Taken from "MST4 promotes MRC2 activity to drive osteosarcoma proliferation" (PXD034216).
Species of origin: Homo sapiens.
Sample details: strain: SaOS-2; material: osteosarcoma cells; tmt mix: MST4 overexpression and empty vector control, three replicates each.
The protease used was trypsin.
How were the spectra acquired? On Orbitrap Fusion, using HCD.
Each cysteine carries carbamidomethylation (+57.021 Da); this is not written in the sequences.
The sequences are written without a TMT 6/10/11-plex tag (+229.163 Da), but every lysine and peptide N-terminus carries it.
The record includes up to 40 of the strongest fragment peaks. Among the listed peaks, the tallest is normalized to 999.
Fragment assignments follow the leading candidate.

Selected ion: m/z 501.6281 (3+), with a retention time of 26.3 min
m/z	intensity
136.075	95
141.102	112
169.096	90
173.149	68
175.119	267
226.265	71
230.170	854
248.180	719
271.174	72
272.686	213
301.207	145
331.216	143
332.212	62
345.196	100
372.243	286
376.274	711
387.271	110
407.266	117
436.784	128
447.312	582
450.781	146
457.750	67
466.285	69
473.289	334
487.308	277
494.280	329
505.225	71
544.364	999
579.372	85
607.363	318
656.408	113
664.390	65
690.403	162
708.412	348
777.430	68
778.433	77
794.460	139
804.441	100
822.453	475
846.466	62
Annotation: 376.274 y1; 447.312 y2; 544.364 y3; 272.686 y3^2; 331.216 b1; 494.280 b2; 607.363 b3; 708.412 b4; 822.453 b5; 664.390 y4-NH3; 778.433 y5-NH3; 690.403 b4-H2O; 804.441 b5-H2O; 466.285 a2; 579.372 a3; 794.460 a5; 141.102 int(PA-CO); 169.096 int(PA); 136.075 Y immonium; 230.170 whole tag
Candidates:
1) TYLTNHPAK [0.99]
Monoisotopic mass: 1501.8659 Da | Precursor mass error: -2.3 ppm | Bond coverage: 8 of 8 | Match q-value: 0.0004 | Protein's organism: Homo sapiens | Precursor neutral mass: 1501.862 Da | Order not fixed by the main ion series: none